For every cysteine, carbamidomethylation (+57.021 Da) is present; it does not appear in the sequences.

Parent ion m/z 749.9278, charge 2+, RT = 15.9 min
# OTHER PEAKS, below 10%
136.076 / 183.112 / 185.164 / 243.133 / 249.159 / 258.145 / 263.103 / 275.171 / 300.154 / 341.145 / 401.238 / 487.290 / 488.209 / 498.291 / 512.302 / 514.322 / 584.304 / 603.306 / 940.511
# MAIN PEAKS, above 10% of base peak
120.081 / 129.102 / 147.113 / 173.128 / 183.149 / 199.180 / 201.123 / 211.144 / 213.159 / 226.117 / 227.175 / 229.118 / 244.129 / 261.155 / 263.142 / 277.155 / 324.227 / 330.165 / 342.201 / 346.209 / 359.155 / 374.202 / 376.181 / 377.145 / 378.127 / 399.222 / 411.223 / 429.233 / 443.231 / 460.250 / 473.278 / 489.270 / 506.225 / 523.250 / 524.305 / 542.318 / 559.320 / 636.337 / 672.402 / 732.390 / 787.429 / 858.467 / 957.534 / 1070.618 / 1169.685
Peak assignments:
  147.113 y1
  275.171 y2
  346.209 y3
  460.250 y4
  559.320 y5
  672.402 y6
  787.429 y7
  858.467 y8
  957.534 y9
  1070.618 y10
  1169.685 y11
  201.123 b2
  330.165 b3
  429.233 b4
  542.318 b5
  129.102 y1-H2O
  258.145 y2-NH3
  940.511 y9-NH3
  183.112 b2-H2O
  411.223 b4-H2O
  524.305 b5-H2O
  173.128 a2
  401.238 a4
  514.322 a5
  185.164 internal VL-CO
  213.159 internal VL
  229.118 internal EV
  243.133 internal LE
  300.154 internal ADL
  342.201 internal LEV
  399.222 internal LVAD
Best hit: SLEVLVADLVNAQK (near certain, 99%)
Modifications: none
Calculated mass: 1497.8403 Da
Intensity explained: 56%
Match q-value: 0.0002
Residues the ladder does not order: S1-L2

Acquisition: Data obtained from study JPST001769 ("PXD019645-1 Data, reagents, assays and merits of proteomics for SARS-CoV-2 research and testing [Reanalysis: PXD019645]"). Digestion was done with trypsin. The measurements were made on Orbitrap Fusion Lumos.